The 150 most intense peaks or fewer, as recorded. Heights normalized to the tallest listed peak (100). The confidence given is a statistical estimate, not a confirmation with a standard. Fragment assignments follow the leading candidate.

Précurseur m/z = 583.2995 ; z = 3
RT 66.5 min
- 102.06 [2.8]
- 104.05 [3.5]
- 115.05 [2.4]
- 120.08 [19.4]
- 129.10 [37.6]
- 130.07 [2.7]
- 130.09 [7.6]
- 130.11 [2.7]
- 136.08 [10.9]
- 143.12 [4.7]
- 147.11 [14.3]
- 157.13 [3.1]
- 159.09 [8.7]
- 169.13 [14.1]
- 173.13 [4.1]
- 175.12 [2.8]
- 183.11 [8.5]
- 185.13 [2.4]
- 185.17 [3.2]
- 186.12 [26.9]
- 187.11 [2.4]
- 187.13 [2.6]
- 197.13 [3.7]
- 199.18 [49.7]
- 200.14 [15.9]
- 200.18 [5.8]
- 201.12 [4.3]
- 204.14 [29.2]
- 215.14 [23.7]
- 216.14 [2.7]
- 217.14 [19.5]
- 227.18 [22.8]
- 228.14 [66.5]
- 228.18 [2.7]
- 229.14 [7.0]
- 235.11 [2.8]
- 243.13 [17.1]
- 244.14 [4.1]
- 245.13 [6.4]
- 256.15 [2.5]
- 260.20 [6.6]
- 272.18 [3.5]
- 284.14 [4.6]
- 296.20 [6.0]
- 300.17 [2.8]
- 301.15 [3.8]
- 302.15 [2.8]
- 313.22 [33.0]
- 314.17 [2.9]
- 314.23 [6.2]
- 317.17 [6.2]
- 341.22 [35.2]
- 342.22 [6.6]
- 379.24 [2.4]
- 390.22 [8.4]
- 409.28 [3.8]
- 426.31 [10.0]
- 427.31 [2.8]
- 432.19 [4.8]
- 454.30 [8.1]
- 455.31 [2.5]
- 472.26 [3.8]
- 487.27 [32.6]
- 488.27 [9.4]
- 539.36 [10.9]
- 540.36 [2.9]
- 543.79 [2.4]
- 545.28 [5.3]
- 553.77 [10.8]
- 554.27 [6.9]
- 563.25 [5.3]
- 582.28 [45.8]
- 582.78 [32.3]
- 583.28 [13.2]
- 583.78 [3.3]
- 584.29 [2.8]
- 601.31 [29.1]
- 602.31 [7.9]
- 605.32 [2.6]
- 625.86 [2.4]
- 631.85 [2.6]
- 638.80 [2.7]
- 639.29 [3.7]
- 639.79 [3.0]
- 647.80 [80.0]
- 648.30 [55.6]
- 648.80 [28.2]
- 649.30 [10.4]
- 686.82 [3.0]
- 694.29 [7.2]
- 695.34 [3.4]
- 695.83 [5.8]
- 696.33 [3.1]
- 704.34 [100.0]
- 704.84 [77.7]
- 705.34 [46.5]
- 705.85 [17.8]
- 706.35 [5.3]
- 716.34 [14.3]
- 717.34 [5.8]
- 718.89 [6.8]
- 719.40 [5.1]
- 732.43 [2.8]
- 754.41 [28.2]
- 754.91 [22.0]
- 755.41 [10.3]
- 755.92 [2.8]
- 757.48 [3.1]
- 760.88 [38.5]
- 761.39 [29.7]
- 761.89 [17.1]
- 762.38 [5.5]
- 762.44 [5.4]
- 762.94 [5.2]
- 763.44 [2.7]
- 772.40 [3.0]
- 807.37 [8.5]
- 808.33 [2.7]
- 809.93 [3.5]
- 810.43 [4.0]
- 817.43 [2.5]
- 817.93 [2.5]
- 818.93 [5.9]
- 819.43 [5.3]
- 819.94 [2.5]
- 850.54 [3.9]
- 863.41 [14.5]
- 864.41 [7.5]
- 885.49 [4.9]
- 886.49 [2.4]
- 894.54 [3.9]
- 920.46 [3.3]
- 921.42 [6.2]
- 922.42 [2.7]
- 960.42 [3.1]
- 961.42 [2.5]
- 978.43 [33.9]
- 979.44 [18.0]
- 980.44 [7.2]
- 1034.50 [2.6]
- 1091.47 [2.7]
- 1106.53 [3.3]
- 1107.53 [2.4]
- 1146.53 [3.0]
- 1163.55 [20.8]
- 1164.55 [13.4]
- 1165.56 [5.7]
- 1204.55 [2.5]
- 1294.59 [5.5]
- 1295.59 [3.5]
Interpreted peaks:
y1 +K 147.11
y2 +G 204.14
y3 +W 390.22
y4 +P 487.27
y5 +N 601.31
y6 +D 716.34
y7 +F 863.41
y8 +D 978.43
y9 +K 1106.53
y9(2+) 553.77
y10 +G 1163.55
y11 +M 1294.59
y11(2+) 647.80
y12(2+) +L 704.34
y13(2+) +I 760.88
y14(2+) +L 817.43
b2 +GG 115.05
b3 +L 228.14
b4 +I 341.22
b5 +L 454.30
b9 885.49
y1-H2O 129.10
y1-NH3 130.09
y2-H2O 186.12
y2-NH3 187.11
y8-H2O 960.42
y10-NH3 1146.53
y11-H2O(2+) 638.80
y11-NH3(2+) 639.29
y12-H2O(2+) 695.34
y12-NH3(2+) 695.83
a3 200.14
a4 313.22
a5 426.31
internal LI-CO 199.18
internal LM-CO 217.14
internal LI 227.18
internal LM 245.13
internal PW-CO 256.15
internal PW 284.14
internal GKD 301.15
internal LMG 302.15
internal MGK 317.17
internal MGKD 432.19
imm(M) 104.05
imm(F) 120.08
imm(W) 159.09
y1-H2O+i 130.11
y2-H2O+i 187.13
internal LI-CO+i 200.18
internal LI+i 228.18
b3+i 229.14
a4+i 314.23
b4+i 342.22
a5+i 427.31
b5+i 455.31
y4+i 488.27
y9(2+)+i 554.27
y5+i 602.31
y11-NH3(2+)+i 639.79
y11(2+)+i 648.30
y11(2+)+2i 648.80
y11(2+)+3i 649.30
y12-NH3(2+)+i 696.33
y12(2+)+i 704.84
y12(2+)+2i 705.34
y12(2+)+3i 705.85
y6+i 717.34
y13(2+)+i 761.39
y13(2+)+2i 761.89
y13(2+)+3i 762.38
y14(2+)+i 817.93
y7+i 864.41
b9+i 886.49
y8-H2O+i 961.42
y8+i 979.44
y8+2i 980.44
y9+i 1107.53
y10+i 1164.55
y10+2i 1165.56
y11+i 1295.59
Best match: GGLILMGKDFDNPWGK
Certainty: leaning, 75%
Not ruled out: GGIILMGKDFDNPWGK, doubtful, 25%
Mass alone cannot separate the I and L versions.

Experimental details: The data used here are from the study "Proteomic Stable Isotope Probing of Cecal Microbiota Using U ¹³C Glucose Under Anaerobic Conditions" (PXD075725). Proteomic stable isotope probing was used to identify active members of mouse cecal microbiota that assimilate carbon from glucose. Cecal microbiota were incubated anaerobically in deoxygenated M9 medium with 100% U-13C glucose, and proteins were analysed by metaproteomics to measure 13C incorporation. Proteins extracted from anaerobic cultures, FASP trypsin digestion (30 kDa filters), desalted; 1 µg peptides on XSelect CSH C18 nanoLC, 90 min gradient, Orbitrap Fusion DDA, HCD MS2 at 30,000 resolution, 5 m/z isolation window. Recorded for this sample: organism: mouse cecal microbiota; treatment: 100% U-13C glucose labelling; medium: deoxygenated M9 medium with 0.3 g/L sodium thioglycolate; setting: anaerobic incubation. Cleaved with trypsin. Instrument: Orbitrap Fusion Lumos (fragmentation by HCD).